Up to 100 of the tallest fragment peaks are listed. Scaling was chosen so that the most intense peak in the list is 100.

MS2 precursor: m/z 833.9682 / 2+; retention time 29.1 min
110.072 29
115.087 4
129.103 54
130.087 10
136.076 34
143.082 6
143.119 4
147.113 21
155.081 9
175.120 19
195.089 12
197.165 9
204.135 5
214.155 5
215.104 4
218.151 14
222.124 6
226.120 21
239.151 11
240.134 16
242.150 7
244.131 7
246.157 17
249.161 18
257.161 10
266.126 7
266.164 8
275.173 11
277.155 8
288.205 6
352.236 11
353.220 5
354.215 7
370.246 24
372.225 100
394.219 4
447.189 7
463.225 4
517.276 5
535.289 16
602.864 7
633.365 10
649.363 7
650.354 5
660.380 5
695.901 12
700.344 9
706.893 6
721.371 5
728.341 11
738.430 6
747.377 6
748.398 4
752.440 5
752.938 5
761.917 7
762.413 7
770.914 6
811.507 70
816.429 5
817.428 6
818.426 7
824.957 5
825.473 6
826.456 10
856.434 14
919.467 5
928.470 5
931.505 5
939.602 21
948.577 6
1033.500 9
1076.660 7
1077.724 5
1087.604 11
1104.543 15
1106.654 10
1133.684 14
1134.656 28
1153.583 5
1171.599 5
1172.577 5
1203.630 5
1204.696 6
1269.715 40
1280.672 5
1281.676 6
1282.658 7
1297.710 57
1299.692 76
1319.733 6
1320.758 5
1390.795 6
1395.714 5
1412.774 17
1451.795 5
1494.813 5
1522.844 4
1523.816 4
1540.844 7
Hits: {"YLADAGHKPILLEAR": 0.99}
Elemental formula: C76H123N21O21; Calculated monoisotopic mass: 1665.9202 Da; Precursor mass error: +1.0 ppm; Intensity explained: 27%; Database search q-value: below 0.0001; Residues the ladder does not order: P9-E13
Explained peaks:
| m/z | ion |
|---|---|
| 811.51 | y7+ |
| 136.08 | Y immonium |
| 110.07 | H immonium |
| 939.60 | y8+ |
| 175.12 | y1+ |
| 249.16 | a2+ |
| 246.16 | y2+ |
| 856.43 | b8+ |
| 1133.68 | y10+ |
| 695.90 | y13++ |
| 728.34 | b7+ |
| 700.34 | a7+ |
| 277.16 | b2+ |
| 1076.66 | y9+ |
| 602.86 | y11++ |
| 266.13 | internal AGH |
| 1390.80 | y13+ |
| 752.94 | y14++ M+1 |
| 660.38 | y12++ |
| 824.96 | p-H2O++ |
| 752.44 | y14++ |
| 394.22 | internal AGHK |
| 463.23 | b4+ |

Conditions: Proteins were digested with trypsin. The experiment used HCD for fragmentation.